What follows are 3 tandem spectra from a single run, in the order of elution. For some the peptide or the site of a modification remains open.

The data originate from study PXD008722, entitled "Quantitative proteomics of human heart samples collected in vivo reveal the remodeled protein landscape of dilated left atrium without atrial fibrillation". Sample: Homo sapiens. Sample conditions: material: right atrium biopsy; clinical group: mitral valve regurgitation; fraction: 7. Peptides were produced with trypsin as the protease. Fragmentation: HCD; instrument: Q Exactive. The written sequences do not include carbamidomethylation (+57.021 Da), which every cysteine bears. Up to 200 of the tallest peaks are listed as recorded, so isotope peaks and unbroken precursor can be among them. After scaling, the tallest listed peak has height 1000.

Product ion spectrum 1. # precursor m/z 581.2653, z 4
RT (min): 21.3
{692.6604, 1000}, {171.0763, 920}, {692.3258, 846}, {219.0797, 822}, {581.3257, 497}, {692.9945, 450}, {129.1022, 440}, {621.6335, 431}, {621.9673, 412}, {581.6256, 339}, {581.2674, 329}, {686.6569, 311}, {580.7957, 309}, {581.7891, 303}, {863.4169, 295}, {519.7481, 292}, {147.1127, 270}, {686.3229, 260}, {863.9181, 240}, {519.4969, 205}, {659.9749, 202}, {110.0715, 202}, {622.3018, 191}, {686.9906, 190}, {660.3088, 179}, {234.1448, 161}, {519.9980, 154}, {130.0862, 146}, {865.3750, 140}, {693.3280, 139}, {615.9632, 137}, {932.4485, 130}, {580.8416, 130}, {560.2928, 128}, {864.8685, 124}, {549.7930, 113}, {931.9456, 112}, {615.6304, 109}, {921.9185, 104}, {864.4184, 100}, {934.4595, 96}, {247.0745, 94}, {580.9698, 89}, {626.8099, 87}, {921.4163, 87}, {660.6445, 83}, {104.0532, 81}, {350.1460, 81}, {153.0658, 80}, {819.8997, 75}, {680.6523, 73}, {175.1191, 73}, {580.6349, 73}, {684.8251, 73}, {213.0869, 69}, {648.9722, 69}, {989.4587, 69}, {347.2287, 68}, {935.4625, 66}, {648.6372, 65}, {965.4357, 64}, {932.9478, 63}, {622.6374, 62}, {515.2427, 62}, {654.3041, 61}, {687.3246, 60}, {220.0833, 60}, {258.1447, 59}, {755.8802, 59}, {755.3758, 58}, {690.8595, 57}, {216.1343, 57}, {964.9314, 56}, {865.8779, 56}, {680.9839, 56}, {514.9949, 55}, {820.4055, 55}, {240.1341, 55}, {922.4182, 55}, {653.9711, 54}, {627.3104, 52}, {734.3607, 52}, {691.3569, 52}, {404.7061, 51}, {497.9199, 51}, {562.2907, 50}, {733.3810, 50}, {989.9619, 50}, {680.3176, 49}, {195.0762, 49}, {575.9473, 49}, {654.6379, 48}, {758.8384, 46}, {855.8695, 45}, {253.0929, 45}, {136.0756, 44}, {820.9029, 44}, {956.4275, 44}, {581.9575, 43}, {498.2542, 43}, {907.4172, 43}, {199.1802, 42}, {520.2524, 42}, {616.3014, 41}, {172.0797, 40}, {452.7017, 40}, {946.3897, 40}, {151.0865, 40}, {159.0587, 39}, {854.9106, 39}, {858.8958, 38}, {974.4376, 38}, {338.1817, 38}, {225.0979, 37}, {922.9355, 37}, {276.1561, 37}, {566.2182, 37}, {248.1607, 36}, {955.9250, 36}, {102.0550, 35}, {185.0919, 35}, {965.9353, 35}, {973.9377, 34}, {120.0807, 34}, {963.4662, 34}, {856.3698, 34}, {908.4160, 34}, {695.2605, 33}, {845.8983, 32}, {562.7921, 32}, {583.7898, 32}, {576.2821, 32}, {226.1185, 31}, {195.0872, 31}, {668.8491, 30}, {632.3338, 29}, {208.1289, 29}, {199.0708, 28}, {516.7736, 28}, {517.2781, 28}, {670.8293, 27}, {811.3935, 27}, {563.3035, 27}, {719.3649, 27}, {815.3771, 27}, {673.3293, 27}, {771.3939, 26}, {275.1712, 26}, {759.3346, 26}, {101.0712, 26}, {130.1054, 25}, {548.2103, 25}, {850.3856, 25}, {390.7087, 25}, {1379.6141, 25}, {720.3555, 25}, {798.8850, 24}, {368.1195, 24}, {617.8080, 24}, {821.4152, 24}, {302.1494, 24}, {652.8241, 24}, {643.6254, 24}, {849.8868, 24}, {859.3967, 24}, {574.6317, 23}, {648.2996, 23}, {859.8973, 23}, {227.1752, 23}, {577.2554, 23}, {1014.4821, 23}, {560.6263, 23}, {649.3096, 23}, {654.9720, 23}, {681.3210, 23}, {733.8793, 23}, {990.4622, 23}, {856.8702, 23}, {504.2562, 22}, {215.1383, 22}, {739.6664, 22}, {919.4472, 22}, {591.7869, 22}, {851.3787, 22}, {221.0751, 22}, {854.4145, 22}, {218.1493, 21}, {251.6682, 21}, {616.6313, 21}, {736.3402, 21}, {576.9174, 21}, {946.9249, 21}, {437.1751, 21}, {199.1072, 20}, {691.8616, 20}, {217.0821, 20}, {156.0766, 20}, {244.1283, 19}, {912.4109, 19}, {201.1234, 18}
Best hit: DMPDHSEEKEQFRESELSK selected as M+1
Probability correct: 99%
Alternatives: none in contention
Explained peaks:
- 101.0712: immonium Q
- 102.0550: immonium E
- 104.0532: immonium M
- 110.0715: immonium H
- 120.0807: immonium F
- 129.1022: y1-H2O
- 130.0862: y1-NH3
- 130.1054: y1-H2O isotope
- 147.1127: y1
- 185.0919: internal PD-CO
- 199.0708: internal SE-H2O
- 201.1234: internal LS
- 213.0869: internal PD
- 216.1343: y2-H2O
- 217.0821: internal SE
- 219.0797: a2
- 220.0833: a2 isotope
- 225.0979: internal HS
- 234.1448: y2
- 240.1341: internal EK-H2O
- 247.0745: b2
- 253.0929: internal DH
- 258.1447: internal EK
- 347.2287: y3
- 350.1460: internal PDH
- 437.1751: internal PDHS
- 515.2427: internal EKEQ
- 519.4969: y17^4
- 519.7481: y17^4 isotope
- 519.9980: y17^4 2nd isotope
- 520.2524: internal FRES
- 562.2907: y9^2
- 562.7921: y9^2 isotope
- 563.3035: y5
- 566.2182: internal PDHSE
- 575.9473: y14^3
- 576.2821: y14^3 isotope
- 617.8080: y10-H2O^2
- 621.6335: y15^3
- 621.9673: y15^3 isotope
- 622.3018: y15^3 2nd isotope
- 622.6374: y15^3 3rd isotope
- 626.8099: y10^2
- 627.3104: y10^2 isotope
- 659.9749: y16^3
- 660.3088: y16^3 isotope
- 660.6445: y16^3 2nd isotope
- 690.8595: y11^2
- 691.3569: y11^2 isotope
- 691.8616: y11^2 2nd isotope
- 692.3258: y17^3
- 692.6604: y17^3 isotope
- 692.9945: y17^3 2nd isotope
- 693.3280: y17^3 3rd isotope
- 695.2605: internal PDHSEE
- 755.3758: y12^2
- 755.8802: y12^2 isotope
- 811.3935: y13-NH3^2
- 819.8997: y13^2
- 820.4055: y13^2 isotope
- 820.9029: y13^2 2nd isotope
- 854.4145: y14-H2O^2
- 854.9106: y14-NH3^2
- 863.4169: y14^2
- 863.9181: y14^2 isotope
- 864.4184: y14^2 2nd isotope
- 922.9355: y15-H2O^2
- 931.9456: y15^2
- 932.4485: y15^2 isotope
- 932.9478: y15^2 2nd isotope
- 989.4587: y16^2
- 989.9619: y16^2 isotope
- 990.4622: y16^2 2nd isotope

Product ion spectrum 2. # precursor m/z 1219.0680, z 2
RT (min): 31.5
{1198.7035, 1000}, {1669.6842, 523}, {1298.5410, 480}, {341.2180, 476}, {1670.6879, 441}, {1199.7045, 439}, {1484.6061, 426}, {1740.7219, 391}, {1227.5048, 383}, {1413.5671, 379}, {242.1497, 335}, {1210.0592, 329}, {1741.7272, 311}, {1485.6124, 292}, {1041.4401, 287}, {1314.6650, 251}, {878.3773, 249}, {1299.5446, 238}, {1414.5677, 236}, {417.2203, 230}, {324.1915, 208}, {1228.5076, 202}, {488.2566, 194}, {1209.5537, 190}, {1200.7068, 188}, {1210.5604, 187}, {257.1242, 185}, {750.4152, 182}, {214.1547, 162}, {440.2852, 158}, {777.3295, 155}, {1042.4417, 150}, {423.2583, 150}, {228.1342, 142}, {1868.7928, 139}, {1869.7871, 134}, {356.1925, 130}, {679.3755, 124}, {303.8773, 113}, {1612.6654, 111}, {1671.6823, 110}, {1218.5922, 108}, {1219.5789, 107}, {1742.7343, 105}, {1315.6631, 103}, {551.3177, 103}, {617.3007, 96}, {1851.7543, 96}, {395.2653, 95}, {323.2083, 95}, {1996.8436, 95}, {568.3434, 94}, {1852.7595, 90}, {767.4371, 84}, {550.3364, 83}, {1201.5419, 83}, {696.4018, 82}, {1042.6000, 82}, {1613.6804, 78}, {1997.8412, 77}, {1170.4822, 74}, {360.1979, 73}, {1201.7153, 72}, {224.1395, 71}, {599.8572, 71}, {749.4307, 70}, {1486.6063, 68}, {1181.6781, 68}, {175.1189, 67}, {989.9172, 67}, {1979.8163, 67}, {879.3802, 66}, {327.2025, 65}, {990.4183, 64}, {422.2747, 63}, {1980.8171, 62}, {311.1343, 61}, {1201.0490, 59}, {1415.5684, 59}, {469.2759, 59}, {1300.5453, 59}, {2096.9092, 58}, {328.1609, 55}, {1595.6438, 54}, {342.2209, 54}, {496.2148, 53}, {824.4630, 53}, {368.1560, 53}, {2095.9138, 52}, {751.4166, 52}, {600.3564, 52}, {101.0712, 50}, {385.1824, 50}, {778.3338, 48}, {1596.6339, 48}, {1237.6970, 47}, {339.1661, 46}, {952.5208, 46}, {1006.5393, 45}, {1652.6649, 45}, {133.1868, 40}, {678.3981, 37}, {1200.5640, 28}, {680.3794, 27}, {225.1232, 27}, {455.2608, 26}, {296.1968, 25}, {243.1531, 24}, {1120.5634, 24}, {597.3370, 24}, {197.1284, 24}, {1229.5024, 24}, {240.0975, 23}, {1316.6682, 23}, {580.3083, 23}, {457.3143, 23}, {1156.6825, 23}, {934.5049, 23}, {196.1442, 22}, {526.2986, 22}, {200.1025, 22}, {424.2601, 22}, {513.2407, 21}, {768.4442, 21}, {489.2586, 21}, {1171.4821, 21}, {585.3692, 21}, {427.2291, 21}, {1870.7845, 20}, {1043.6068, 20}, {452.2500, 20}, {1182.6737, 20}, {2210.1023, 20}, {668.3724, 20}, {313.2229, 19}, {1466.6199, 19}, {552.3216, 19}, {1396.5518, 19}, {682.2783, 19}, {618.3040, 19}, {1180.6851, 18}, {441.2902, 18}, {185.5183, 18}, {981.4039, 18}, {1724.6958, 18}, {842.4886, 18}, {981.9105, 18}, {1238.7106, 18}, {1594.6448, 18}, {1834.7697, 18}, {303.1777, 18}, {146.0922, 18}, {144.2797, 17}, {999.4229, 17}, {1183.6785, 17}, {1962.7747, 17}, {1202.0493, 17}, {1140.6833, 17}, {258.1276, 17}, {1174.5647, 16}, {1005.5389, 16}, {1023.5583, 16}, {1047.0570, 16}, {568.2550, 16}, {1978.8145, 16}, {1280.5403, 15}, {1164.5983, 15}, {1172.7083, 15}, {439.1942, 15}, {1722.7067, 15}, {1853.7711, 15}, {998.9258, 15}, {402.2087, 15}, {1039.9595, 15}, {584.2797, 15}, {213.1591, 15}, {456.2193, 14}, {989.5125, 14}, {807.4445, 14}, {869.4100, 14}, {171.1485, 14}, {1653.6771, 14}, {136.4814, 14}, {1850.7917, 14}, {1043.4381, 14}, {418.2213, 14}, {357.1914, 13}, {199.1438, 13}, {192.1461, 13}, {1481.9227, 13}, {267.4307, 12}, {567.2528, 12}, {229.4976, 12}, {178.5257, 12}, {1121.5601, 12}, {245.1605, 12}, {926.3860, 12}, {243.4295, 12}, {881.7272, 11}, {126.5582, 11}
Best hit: QLVVQQAGQADAGEYTCEAGGQR selected as M+1
Probability correct: 99%
Alternatives: none in contention
Explained peaks:
- 101.0712: a1
- 171.1485: internal VV-CO
- 175.1189: y1
- 199.1438: internal VV
- 200.1025: internal QA
- 213.1591: internal LV
- 214.1547: a2
- 224.1395: b2-H2O
- 225.1232: b2-NH3
- 228.1342: internal VQ
- 242.1497: b2
- 243.1531: b2 isotope
- 257.1242: internal QQ
- 258.1276: internal QQ isotope
- 303.1777: y2
- 313.2229: a3
- 323.2083: b3-H2O
- 324.1915: b3-NH3
- 327.2025: internal VVQ
- 328.1609: internal QQA
- 341.2180: b3
- 342.2209: b3 isotope
- 356.1925: internal VQQ
- 360.1979: y3
- 385.1824: internal QQAG
- 417.2203: y4
- 418.2213: y4 isotope
- 422.2747: b4-H2O
- 423.2583: b4-NH3
- 424.2601: b4-NH3 isotope
- 427.2291: internal VQQA
- 440.2852: b4
- 441.2902: b4 isotope
- 455.2608: internal VVQQ
- 488.2566: y5
- 489.2586: y5 isotope
- 550.3364: b5-H2O
- 551.3177: b5-NH3
- 552.3216: b5-NH3 isotope
- 568.3434: b5
- 617.3007: y6
- 618.3040: y6 isotope
- 678.3981: b6-H2O
- 679.3755: b6-NH3
- 680.3794: b6-NH3 isotope
- 696.4018: b6
- 749.4307: b7-H2O
- 750.4152: b7-NH3
- 751.4166: b7-NH3 isotope
- 767.4371: b7
- 768.4442: b7 isotope
- 777.3295: y7
- 778.3338: y7 isotope
- 824.4630: b8
- 878.3773: y8
- 879.3802: y8 isotope
- 926.3860: y18-NH3^2
- 934.5049: b9-H2O
- 952.5208: b9
- 989.9172: y19-H2O^2
- 990.4183: y19-H2O^2 isotope
- 998.9258: y19^2
- 999.4229: y19^2 isotope
- 1005.5389: b10-H2O
- 1006.5393: b10-NH3
- 1023.5583: b10
- 1041.4401: y9
- 1042.4417: y9 isotope
- 1043.4381: y9 2nd isotope
- 1120.5634: b11-H2O
- 1121.5601: b11-H2O isotope
- 1170.4822: y10
- 1171.4821: y10 isotope
- 1209.5537: p-H2O^2
- 1210.0592: p-NH3^2
- 1210.5604: p-NH3^2 isotope
- 1227.5048: y11
- 1228.5076: y11 isotope
- 1229.5024: y11 2nd isotope
- 1280.5403: y12-H2O
- 1298.5410: y12
- 1299.5446: y12 isotope
- 1300.5453: y12 2nd isotope
- 1396.5518: y13-NH3
- 1413.5671: y13
- 1414.5677: y13 isotope
- 1415.5684: y13 2nd isotope
- 1484.6061: y14
- 1485.6124: y14 isotope
- 1486.6063: y14 2nd isotope
- 1594.6448: y15-H2O
- 1595.6438: y15-NH3
- 1596.6339: y15-NH3 isotope
- 1612.6654: y15
- 1613.6804: y15 isotope
- 1652.6649: y16-NH3
- 1653.6771: y16-NH3 isotope
- 1669.6842: y16
- 1670.6879: y16 isotope
- 1671.6823: y16 2nd isotope
- 1722.7067: y17-H2O
- 1740.7219: y17
- 1741.7272: y17 isotope
- 1742.7343: y17 2nd isotope
- 1851.7543: y18-NH3
- 1852.7595: y18-NH3 isotope
- 1853.7711: y18-NH3 2nd isotope
- 1868.7928: y18
- 1869.7871: y18 isotope
- 1870.7845: y18 2nd isotope
- 1978.8145: y19-H2O
- 1979.8163: y19-NH3
- 1980.8171: y19-NH3 isotope
- 1996.8436: y19
- 1997.8412: y19 isotope
- 2095.9138: y20
- 2096.9092: y20 isotope

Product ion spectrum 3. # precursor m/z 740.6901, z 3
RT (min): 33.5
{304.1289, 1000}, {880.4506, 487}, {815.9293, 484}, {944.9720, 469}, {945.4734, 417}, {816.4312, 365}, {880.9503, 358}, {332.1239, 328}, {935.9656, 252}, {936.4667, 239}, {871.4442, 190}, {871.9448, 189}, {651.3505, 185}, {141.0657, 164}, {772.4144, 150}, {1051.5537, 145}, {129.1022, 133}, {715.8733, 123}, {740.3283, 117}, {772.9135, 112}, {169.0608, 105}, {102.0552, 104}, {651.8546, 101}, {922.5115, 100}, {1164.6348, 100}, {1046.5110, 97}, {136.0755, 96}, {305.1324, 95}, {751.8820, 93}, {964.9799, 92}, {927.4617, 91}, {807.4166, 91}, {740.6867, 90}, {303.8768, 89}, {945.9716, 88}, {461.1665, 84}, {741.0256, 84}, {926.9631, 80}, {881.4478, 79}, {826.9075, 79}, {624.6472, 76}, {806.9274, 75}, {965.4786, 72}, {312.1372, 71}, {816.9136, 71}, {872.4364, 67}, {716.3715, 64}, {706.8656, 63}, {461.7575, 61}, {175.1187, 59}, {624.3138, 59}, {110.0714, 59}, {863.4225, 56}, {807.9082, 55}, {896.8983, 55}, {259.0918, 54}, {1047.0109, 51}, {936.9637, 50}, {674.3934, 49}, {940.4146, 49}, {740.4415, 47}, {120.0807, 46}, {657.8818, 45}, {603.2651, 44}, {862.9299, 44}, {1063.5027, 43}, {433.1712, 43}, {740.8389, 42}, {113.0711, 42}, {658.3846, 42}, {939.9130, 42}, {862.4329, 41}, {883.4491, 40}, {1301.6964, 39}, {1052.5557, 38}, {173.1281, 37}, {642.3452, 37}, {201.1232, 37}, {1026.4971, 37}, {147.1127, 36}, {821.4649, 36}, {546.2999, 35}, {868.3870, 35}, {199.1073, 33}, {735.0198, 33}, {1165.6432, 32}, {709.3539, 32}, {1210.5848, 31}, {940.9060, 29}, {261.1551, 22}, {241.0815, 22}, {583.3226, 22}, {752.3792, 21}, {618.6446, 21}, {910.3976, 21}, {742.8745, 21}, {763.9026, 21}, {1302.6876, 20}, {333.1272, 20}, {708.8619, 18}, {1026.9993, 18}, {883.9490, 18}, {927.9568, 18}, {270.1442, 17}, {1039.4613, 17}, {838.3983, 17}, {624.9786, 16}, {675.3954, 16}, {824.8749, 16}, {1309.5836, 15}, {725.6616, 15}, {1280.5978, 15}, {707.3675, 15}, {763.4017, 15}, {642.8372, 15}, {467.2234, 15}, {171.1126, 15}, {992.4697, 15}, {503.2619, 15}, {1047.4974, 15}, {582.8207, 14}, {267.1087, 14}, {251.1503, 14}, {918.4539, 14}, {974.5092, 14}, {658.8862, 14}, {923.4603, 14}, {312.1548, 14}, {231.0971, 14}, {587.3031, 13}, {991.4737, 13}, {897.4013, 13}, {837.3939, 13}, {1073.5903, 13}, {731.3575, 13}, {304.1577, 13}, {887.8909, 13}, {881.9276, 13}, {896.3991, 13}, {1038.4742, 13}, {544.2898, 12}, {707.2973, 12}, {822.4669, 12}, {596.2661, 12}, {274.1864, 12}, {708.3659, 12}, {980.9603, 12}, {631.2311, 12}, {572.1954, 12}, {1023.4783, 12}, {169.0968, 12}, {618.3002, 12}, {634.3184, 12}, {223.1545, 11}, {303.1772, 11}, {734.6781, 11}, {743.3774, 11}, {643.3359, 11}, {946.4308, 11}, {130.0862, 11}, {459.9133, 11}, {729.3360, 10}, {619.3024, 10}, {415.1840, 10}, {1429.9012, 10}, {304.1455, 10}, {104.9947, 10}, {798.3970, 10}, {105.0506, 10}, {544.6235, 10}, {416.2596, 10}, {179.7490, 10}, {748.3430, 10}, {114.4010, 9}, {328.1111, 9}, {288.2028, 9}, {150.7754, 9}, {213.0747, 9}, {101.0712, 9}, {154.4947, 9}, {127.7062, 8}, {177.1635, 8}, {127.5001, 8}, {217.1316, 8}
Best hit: N[Ammonia-loss]AYEESLEHLETFKRENK
Probability correct: 75%
Alternatives: another sequence or form - 25%
Explained peaks:
- 102.0552: immonium E
- 110.0714: immonium H
- 120.0807: immonium F
- 129.1022: y1-H2O
- 130.0862: y1-NH3
- 136.0755: immonium Y
- 141.0657: a2
- 147.1127: y1
- 169.0608: b2
- 173.1281: internal SL-CO
- 201.1232: internal SL
- 223.1545: internal HL-CO
- 231.0971: internal ET
- 241.0815: internal EE-H2O
- 251.1503: internal HL
- 259.0918: internal EE
- 261.1551: y2
- 267.1087: internal EH
- 304.1289: a3
- 305.1324: a3 isotope
- 332.1239: b3
- 333.1272: b3 isotope
- 433.1712: a4
- 461.1665: b4
- 461.7575: y7^2
- 467.2234: internal SLEH
- 546.2999: y4
- 572.1954: b5-H2O
- 582.8207: y9^2
- 642.3452: y10-H2O^2
- 642.8372: y10-NH3^2
- 643.3359: y10-NH3^2 isotope
- 651.3505: y10^2
- 651.8546: y10^2 isotope
- 674.3934: y5
- 675.3954: y5 isotope
- 706.8656: y11-H2O^2
- 707.3675: y11-H2O^2 isotope
- 715.8733: y11^2
- 716.3715: y11^2 isotope
- 735.0198: p-NH3^3
- 740.6867: p^3
- 741.0256: p^3 isotope
- 763.4017: y12-H2O^2
- 763.9026: y12-NH3^2
- 772.4144: y12^2
- 772.9135: y12^2 isotope
- 806.9274: y13-H2O^2
- 807.4166: y13-NH3^2
- 815.9293: y13^2
- 816.4312: y13^2 isotope
- 821.4649: y6
- 822.4669: y6 isotope
- 871.4442: y14-H2O^2
- 871.9448: y14-H2O^2 isotope
- 880.4506: y14^2
- 880.9503: y14^2 isotope
- 881.4478: y14^2 2nd isotope
- 922.5115: y7
- 935.9656: y15-H2O^2
- 936.4667: y15-H2O^2 isotope
- 936.9637: y15-H2O^2 2nd isotope
- 944.9720: y15^2
- 945.4734: y15^2 isotope
- 945.9716: y15^2 2nd isotope
- 1026.4971: y16^2
- 1026.9993: y16^2 isotope
- 1051.5537: y8
- 1052.5557: y8 isotope
- 1164.6348: y9
- 1165.6432: y9 isotope
- 1301.6964: y10